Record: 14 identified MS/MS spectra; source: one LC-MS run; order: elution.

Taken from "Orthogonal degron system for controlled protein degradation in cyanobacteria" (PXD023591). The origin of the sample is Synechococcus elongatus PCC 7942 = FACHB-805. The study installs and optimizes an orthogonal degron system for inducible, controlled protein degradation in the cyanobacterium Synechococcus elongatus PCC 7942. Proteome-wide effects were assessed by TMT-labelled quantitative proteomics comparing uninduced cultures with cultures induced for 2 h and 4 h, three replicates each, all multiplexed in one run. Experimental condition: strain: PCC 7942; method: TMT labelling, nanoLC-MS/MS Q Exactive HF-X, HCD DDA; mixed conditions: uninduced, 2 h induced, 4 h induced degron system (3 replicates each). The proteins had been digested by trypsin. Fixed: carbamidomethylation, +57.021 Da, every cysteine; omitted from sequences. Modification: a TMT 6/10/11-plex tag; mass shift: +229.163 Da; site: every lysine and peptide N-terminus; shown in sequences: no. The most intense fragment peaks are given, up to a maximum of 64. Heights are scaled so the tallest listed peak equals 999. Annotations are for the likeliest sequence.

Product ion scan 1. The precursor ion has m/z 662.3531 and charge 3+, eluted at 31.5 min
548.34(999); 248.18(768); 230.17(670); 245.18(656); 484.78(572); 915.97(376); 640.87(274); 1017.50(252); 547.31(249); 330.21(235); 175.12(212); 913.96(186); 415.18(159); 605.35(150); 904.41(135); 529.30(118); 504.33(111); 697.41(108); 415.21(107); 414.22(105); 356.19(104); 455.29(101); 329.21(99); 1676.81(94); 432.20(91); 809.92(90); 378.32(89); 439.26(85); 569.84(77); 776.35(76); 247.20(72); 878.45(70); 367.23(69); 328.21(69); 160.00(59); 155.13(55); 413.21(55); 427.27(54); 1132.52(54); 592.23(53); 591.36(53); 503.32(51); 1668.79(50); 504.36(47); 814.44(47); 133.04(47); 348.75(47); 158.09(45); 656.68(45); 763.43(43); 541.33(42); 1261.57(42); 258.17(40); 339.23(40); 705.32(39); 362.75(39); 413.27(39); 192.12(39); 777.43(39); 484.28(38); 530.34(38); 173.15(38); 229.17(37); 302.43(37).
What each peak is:
133.04	imm. C(cam)
158.09	y1-NH3+
175.12	y1+
230.17	tag ion
339.23	a1+
362.75	b2++
367.23	b1+
415.18	y3-NH3+
427.27	b3++
432.20	y3+
484.78	b4++
541.33	b5++
569.84	b6++
592.23	y4+
605.35	b7++
640.87	b8++
656.68	precursor-NH3+++
697.41	b9++
705.32	y5+
776.35	y6+
777.43	b10++
809.92	y12++
904.41	y8+
1017.50	y9+
1132.52	y10+
1261.57	y11+
Peptide call: HKEDLGAALCPCR
P(correct): 99%
Protein match: Ferredoxin-thioredoxin reductase, catalytic chain (Synpcc7942_1734, Q31MF5) | Position in protein: 50-62 | Species: Synechococcus elongatus | Residues the ladder does not order: P11-C12

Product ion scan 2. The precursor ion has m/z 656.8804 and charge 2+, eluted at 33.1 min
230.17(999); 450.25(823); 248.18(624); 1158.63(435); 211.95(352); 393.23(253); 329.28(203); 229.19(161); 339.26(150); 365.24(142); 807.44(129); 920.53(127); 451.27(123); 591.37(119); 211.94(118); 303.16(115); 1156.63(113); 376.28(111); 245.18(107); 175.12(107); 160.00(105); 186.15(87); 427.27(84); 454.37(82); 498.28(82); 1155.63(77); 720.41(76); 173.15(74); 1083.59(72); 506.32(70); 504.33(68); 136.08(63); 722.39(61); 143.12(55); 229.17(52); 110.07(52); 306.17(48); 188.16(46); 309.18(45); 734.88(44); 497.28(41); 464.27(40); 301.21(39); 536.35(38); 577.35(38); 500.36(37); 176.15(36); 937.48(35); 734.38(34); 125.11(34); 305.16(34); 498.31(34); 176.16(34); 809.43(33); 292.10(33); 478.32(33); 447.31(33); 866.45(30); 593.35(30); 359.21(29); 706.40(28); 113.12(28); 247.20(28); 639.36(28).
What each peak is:
136.08	imm. Y
230.17	tag ion
365.24	a1+
376.28	y1+
393.23	b1+
447.31	y2+
478.32	a2+
504.33	y3+
506.32	b2+
591.37	y4+
593.35	b3+
720.41	y5+
722.39	b4+
807.44	y6+
809.43	b5+
866.45	b6+
920.53	y7+
937.48	b7+
Peptide call: YLSESGAK
P(correct): 99%
Residues the ladder does not order: none

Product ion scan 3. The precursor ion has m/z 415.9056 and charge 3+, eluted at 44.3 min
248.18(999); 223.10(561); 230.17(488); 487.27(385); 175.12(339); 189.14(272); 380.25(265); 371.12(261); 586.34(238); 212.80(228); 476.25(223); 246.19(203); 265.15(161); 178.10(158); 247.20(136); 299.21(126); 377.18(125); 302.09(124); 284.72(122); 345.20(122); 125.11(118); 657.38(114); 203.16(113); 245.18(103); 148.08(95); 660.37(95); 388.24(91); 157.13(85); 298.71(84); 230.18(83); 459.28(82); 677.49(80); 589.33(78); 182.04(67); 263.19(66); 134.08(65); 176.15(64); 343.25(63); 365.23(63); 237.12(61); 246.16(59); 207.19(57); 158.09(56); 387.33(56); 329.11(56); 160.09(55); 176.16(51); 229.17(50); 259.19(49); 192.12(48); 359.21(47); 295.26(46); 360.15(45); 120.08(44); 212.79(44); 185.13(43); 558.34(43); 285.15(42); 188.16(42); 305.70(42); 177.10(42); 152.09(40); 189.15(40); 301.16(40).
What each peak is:
158.09	y1-NH3+
175.12	y1+
230.17	tag ion
345.20	b1+
360.15	y3-NH3+
377.18	y3+
388.24	a2+
459.28	a3+
476.25	y4+
487.27	b3+
558.34	a4+
586.34	b4+
589.33	y5+
657.38	b5+
660.37	y6+
Peptide call: DAAVAIVSDR
P(correct): 99%
Residues the ladder does not order: S8-D9

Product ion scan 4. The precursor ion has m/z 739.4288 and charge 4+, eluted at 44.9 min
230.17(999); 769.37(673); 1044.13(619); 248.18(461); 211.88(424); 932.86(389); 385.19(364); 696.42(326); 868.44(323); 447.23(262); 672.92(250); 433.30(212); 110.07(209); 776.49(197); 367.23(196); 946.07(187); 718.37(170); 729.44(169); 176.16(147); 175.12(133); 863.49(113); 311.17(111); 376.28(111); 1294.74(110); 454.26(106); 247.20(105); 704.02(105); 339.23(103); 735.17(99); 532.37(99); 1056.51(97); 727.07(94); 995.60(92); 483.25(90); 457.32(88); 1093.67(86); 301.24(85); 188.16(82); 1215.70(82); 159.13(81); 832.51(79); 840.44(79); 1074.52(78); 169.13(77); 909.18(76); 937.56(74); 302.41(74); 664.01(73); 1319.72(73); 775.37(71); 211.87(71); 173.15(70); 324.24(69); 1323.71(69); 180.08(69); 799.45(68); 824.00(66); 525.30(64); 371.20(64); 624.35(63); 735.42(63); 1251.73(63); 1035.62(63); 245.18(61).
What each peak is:
110.07	imm. H
230.17	tag ion
311.17	internal PVN
339.23	a1+
367.23	b1+
376.28	y1+
385.19	b5++
433.30	y2+
454.26	b2+
483.25	b7++
525.30	b3+
532.37	y3+
672.92	y8++
696.42	y14+++
727.07	b15+++
729.44	y15+++
735.17	precursor-NH3++++
735.42	precursor-NH3++++ isotope
769.37	b5+
776.49	y5+
824.00	y10-NH3++
832.51	y10++
840.44	a6+
863.49	y19+++
868.44	b6+
937.56	y12-NH3++
946.07	y12++
995.60	y13++
1035.62	y14-NH3++
1044.13	y14++
1093.67	y15++
1215.70	y17++
1294.74	y19++
Peptide call: HSAEDVPVNIYRPNKPFVGK
P(correct): 99%
Protein match: Ferredoxin--NADP reductase (Synpcc7942_0978, Q31PL1) | Position in protein: 106-125 | Species: Synechococcus elongatus | Residues the ladder does not order: E4-D5, N9-I10, Y11-R12, P13-K15, P16-F17

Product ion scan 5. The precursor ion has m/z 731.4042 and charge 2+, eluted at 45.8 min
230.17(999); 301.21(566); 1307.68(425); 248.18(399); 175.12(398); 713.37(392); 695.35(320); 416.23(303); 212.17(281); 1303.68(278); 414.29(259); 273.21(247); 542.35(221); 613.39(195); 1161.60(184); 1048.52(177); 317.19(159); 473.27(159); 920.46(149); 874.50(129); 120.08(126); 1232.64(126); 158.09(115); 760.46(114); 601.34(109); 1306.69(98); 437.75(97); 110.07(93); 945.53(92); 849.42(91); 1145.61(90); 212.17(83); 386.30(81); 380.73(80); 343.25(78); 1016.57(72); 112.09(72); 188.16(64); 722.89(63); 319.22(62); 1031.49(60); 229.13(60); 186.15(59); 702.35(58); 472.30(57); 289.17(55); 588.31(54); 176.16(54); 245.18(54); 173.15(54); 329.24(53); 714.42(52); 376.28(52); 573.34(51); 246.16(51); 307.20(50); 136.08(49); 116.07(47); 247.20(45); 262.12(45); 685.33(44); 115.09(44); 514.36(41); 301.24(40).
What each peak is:
112.09	imm. R-NH3
120.08	imm. F
158.09	y1-NH3+
175.12	y1+
229.13	y2-NH3+
230.17	tag ion
246.16	y2+
262.12	internal FN
273.21	a1+
301.21	b1+
317.19	y3+
386.30	a2+
414.29	b2+
514.36	a3+
542.35	b3+
588.31	y6+
613.39	b4+
685.33	y7-NH3+
702.35	y7+
722.89	precursor-NH3++
760.46	b5+
849.42	y8+
874.50	b6+
920.46	y9+
945.53	b7+
1016.57	b8+
1031.49	y10-NH3+
1048.52	y10+
1145.61	b9+
1161.60	y11+
Peptide call: AIQAFNAAEAAR
P(correct): 99%
Residues the ladder does not order: none

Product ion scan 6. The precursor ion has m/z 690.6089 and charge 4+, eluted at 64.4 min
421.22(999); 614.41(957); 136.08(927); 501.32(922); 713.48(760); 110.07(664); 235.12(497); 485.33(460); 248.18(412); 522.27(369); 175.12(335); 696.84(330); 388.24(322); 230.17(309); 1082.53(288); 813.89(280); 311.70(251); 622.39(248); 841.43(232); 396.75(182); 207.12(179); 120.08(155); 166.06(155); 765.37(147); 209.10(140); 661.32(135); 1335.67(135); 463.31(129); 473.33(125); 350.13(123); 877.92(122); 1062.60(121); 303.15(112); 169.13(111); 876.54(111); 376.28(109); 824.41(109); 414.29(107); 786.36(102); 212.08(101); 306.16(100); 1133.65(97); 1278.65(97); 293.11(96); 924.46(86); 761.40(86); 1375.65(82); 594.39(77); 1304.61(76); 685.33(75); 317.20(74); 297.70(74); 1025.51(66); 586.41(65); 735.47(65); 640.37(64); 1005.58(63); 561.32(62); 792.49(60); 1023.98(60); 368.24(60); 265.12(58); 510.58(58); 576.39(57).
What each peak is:
110.07	imm. H
120.08	imm. F
136.08	imm. Y
175.12	y1+
207.12	internal PH-CO
209.10	internal HA
230.17	tag ion
235.12	internal PH
265.12	internal YE-CO
293.11	internal YE
306.16	internal APH
317.20	b1+
350.13	internal YEG
388.24	b2+
421.22	y6++
473.33	a3+
501.32	b3+
510.58	y12+++
522.27	y4+
586.41	a4+
614.41	b4+
661.32	y10++
696.84	y11++
713.48	b5+
765.37	y12++
813.89	y13++
824.41	y6-NH3+
841.43	y6+
876.54	b6+
877.92	y15++
1005.58	b7+
1023.98	y17++
1062.60	b8+
1304.61	y10-NH3+
1375.65	y11-NH3+
Peptide call: SAIIVYEGAPHAFFADYRPSYR
P(correct): 99%
Protein match: Carboxymethylenebutenolidase (Synpcc7942_0969, Q31PM0) | Position in protein: 234-255 | Species: Synechococcus elongatus | Residues the ladder does not order: F13-D16, Y17-R18, P19-Y21
Probably co-isolated: AIAHLGPVGTYAEMAALR, 3+, precursor 690.72. Ions: b2+ 414.29, b3+ 485.33, y5+ 561.32, b4+ 622.39, b5+ 735.47, y7+ 761.40, b6+ 792.49, y8+ 924.46, y9+ 1025.51, y10+ 1082.53, y12+ 1278.65, y13+ 1335.67

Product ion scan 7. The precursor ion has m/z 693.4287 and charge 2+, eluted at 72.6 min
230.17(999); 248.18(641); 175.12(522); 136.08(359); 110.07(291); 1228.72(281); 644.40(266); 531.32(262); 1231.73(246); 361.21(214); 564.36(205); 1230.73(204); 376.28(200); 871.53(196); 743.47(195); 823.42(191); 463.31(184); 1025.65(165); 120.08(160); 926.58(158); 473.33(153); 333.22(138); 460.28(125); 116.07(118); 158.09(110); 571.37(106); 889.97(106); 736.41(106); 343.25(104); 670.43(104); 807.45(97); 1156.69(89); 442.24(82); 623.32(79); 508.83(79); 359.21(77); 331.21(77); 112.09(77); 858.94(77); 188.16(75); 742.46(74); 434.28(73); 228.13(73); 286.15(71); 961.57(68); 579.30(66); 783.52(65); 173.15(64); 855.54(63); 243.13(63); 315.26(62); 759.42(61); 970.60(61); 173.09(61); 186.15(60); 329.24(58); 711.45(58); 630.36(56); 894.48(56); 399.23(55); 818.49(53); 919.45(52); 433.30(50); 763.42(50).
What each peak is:
112.09	imm. R-NH3
158.09	y1-NH3+
175.12	y1+
230.17	tag ion
286.15	y2-NH3+
333.22	a1+
361.21	b1+
399.23	y3-NH3+
460.28	b2+
531.32	b3+
644.40	b4+
742.46	y6+
743.47	b5+
855.54	y7+
871.53	b6+
926.58	y8+
970.60	b7+
1025.65	y9+
Peptide call: MVAIVQVLQR
P(correct): 99%
Protein match: Acetolactate synthase small subunit (Synpcc7942_2434, Q31KF5) | Position in protein: 131-140 | Species: Synechococcus elongatus | Residues the ladder does not order: L8-Q9

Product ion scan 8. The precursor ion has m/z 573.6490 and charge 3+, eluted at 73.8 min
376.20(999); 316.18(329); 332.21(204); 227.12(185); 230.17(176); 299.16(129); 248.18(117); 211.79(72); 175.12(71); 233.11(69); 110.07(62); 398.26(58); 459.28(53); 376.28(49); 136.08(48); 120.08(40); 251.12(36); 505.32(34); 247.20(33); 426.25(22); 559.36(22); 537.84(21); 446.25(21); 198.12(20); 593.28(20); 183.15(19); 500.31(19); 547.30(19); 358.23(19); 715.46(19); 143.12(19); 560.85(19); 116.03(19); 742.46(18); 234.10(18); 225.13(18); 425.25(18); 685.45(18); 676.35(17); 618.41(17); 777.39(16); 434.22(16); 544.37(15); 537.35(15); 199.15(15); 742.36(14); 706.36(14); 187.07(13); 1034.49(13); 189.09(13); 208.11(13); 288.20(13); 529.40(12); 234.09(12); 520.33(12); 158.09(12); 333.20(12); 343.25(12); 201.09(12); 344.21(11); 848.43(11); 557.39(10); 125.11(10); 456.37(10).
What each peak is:
158.09	y1-NH3+
175.12	y1+
230.17	tag ion
358.23	b2+
434.22	y3+
459.28	b3+
547.30	y4+
676.35	y5+
685.45	b5+
742.46	b6+
777.39	y6+
848.43	y7+
1034.49	y9+
Peptide call: GATLIGEATEIMQR
P(correct): 90%
Protein match: Uncharacterized protein (Synpcc7942_1127, Q31P62) | Position in protein: 435-448 | Species: Synechococcus elongatus | Residues the ladder does not order: G1-A2, M12-Q13

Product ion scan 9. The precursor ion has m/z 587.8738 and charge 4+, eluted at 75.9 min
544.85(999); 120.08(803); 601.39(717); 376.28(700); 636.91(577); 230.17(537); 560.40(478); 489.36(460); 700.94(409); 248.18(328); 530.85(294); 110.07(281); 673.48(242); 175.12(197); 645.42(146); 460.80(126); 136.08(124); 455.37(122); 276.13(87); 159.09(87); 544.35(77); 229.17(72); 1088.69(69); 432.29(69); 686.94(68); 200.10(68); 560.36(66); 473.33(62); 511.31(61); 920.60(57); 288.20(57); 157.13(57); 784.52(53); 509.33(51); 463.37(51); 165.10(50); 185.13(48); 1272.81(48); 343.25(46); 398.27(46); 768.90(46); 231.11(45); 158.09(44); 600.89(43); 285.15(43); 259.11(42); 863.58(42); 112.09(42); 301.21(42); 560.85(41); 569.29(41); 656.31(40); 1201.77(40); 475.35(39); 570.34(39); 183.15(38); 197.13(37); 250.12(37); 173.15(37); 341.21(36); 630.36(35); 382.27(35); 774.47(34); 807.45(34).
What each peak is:
120.08	imm. F
136.08	imm. Y
157.13	internal AI-CO
185.13	internal AI
200.10	internal AQ
230.17	tag ion
276.13	internal QF
376.28	y1+
432.29	b3++
460.80	b4++
489.36	y2+
509.33	b5++
544.85	b6++
560.40	y3+
601.39	b7++
636.91	b8++
673.48	y4+
700.94	b9++
774.47	b10++
784.52	y5-NH3+
863.58	b3+
920.60	b4+
1088.69	b6+
1201.77	b7+
1272.81	b8+
Peptide call: KLYGPAIAQFQLALK
P(correct): 99%
Protein match: TPR repeat (Synpcc7942_1274, Q31NR5) | Position in protein: 65-79 | Species: Synechococcus elongatus | Residues the ladder does not order: K1-Y3

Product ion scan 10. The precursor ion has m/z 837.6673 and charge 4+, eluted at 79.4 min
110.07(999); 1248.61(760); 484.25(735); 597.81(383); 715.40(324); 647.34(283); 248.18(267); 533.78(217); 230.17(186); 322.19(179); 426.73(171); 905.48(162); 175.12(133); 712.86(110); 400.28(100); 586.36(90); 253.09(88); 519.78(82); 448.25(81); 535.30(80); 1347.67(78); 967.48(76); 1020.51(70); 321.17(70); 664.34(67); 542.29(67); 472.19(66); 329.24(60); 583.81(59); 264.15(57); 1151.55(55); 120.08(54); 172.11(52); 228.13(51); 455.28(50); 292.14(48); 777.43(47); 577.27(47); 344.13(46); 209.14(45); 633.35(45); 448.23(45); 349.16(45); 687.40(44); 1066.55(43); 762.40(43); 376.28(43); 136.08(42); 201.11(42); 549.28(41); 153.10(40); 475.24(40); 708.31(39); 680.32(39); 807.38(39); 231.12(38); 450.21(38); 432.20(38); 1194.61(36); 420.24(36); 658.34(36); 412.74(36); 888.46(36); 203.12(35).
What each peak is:
110.07	imm. H
120.08	imm. F
175.12	y1+
203.12	internal VM-CO
228.13	internal VQ
230.17	tag ion
231.12	internal VM
253.09	internal HD
292.14	internal PGH
329.24	b1+
344.13	internal PMD
349.16	internal GPGH
400.28	b2+
426.73	b5++
472.19	internal PMDQ
475.24	b6-H2O++
484.25	b6++
533.78	b7++
535.30	y4+
586.36	b3+
597.81	b8++
647.34	b9++
664.34	y5+
687.40	a4+
712.86	b10++
715.40	b4+
762.40	b11++
777.43	y6+
888.46	y7-NH3+
905.48	y7+
967.48	b6+
1020.51	y8+
1066.55	b7+
1151.55	y9+
1194.61	b8+
1248.61	y10+
1347.67	y11+
Peptide call: VAWEHDVQVMVEGPGHVPMDQIEFNVR
P(correct): 99%
Residues the ladder does not order: E12-H16, F24-V26

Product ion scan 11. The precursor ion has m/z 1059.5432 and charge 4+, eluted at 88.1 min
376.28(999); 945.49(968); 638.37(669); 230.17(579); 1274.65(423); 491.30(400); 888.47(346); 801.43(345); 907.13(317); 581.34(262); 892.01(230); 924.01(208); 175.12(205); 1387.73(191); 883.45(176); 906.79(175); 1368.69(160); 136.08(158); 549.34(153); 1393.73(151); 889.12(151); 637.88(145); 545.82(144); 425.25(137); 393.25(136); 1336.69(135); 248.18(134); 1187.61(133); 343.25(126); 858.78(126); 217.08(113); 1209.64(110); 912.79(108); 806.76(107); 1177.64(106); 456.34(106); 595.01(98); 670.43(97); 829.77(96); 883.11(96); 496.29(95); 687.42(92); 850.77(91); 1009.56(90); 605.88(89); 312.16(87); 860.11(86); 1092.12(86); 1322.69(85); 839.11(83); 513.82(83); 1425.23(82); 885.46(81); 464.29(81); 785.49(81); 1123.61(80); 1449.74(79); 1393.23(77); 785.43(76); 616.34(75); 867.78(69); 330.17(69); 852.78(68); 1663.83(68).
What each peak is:
136.08	imm. Y
217.08	internal SE
230.17	tag ion
312.16	internal ISE-H2O
330.17	internal ISE
376.28	y1+
425.25	b3++
491.30	y2+
496.29	b5++
545.82	b6++
581.34	b7++
637.88	b8++
638.37	y3+
687.42	b9++
785.49	b3-CH4SO+
801.43	y4+
888.47	y5+
945.49	y6+
1187.61	y8+
1274.65	y9+
1387.73	y10+
Peptide call: M(+15.99)KDAAVAIVSDRNGITQGDCSAIISELGSYFDK
P(correct): 90%
Residues the ladder does not order: M1-D3, S10-I23, E26-L27

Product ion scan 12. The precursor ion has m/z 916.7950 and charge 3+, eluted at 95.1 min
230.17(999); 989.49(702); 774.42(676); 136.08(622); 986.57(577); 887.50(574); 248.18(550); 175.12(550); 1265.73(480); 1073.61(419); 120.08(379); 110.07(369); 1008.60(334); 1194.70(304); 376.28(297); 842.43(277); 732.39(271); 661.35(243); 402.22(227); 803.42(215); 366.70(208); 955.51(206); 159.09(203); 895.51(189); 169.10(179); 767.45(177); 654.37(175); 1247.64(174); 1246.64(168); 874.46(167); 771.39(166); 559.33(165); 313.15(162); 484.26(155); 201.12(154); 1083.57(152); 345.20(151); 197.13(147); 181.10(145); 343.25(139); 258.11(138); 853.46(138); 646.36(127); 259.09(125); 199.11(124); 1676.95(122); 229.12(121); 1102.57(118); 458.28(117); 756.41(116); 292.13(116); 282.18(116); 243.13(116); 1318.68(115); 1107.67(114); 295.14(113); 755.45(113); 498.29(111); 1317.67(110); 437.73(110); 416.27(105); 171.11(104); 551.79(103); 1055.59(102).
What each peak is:
110.07	imm. H
136.08	imm. Y
175.12	y1+
230.17	tag ion
258.11	internal AAD
498.29	b3+
661.35	b4+
732.39	b5+
771.39	y7+
803.42	b6+
842.43	y8+
874.46	b7+
955.51	y9+
989.49	b8+
1083.57	y10+
1102.57	b9+
1246.64	y11+
1247.64	y11+ isotope
1317.67	y12+
1318.68	y12+ isotope
Peptide call: GPNYAAADIEEAAYQLASMGLHAR
P(correct): 99%
Protein match: Phospho-2-dehydro-3-deoxyheptonate aldolase (SEB0024, Q935X2) | Position in protein: 238-261 | Species: Synechococcus elongatus | Residues the ladder does not order: G1-N3, E10-A12, S18-A23

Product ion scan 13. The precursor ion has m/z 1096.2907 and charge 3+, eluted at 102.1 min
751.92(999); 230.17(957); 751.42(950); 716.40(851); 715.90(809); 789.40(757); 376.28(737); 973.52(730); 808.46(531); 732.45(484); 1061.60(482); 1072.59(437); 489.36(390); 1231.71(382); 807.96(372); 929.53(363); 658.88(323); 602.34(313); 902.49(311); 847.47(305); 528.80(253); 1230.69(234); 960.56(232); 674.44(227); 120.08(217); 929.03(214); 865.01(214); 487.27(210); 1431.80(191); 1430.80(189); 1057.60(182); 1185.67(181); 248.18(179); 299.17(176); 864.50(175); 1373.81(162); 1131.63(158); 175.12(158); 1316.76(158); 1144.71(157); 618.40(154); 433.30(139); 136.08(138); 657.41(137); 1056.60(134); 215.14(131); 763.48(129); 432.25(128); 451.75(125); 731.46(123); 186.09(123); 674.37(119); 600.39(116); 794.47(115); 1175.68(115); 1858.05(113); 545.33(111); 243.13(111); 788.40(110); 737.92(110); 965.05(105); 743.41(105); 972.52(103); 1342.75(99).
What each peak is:
120.08	imm. F
186.09	internal NA
215.14	internal IT
230.17	tag ion
243.13	internal LE
299.17	internal LNA
376.28	y1+
489.36	y2+
528.80	b7++
600.39	y3-H2O+
602.34	b8++
618.40	y3+
658.88	b9++
715.90	b10++
716.40	b10++ isotope
732.45	y4+
751.42	b11++
751.92	b11++ isotope
807.96	b12++
808.46	b12++ isotope
847.47	y5+
864.50	b13++
865.01	b13++ isotope
929.03	b14++
929.53	b14++ isotope
960.56	y6+
1056.60	b7+
1061.60	y7+
1231.71	y9+
1316.76	b9+
1342.75	y10-NH3+
1430.80	b10+
1431.80	b10+ isotope
Peptide call: ERVNSLQFLNALLEAQGITLDNELK
P(correct): 99%
Protein match: SpoVT-AbrB domain-containing protein (Synpcc7942_2255, Q31KY4) | Position in protein: 46-70 | Species: Synechococcus elongatus | Residues the ladder does not order: E1-Q7, A15-Q16, G17-I18

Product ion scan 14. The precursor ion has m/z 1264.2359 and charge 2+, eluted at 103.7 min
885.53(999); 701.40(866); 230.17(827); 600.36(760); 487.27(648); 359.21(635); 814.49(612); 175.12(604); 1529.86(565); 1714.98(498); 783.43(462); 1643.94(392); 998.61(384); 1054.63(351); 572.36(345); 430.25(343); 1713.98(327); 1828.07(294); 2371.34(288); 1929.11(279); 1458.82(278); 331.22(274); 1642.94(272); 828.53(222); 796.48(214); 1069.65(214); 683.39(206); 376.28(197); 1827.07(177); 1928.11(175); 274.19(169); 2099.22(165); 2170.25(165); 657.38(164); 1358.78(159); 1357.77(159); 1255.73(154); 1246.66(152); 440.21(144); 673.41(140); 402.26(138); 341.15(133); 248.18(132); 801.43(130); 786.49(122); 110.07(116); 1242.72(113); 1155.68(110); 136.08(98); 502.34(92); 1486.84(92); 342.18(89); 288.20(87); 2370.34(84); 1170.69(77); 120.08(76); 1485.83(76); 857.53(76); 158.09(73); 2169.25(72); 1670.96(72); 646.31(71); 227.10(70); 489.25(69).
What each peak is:
158.09	y1-NH3+
175.12	y1+
227.10	internal PE
230.17	tag ion
288.20	y2+
331.22	a1+
341.15	internal PEN
359.21	b1+
402.26	a2+
430.25	b2+
440.21	internal PENV
487.27	b3+
502.34	y4+
572.36	a4+
600.36	b4+
673.41	a5+
683.39	b5-H2O+
701.40	b5+
786.49	a6+
796.48	b6-H2O+
814.49	b6+
828.53	y7+
857.53	a7+
885.53	b7+
998.61	b8+
1054.63	y9+
1069.65	b9+
1155.68	y10+
1170.69	b10+
1255.73	precursor-NH3++
1357.77	y12+
1358.78	y12+ isotope
1458.82	y13+
1529.86	y14+
1642.94	y15+
1643.94	y15+ isotope
1713.98	y16+
1714.98	y16+ isotope
1827.07	y17+
1828.07	y17+ isotope
1928.11	y18+
1929.11	y18+ isotope
2169.25	y21+
2170.25	y21+ isotope
Peptide call: EAGLTLAIATTTTPENVLTLLR
P(correct): 99%
Protein match: HAD-superfamily hydrolase subfamily IA, variant 3 (Synpcc7942_1885, Q31M04) | Position in protein: 114-135 | Species: Synechococcus elongatus | Residues the ladder does not order: P14-E15, N16-L18, T19-L20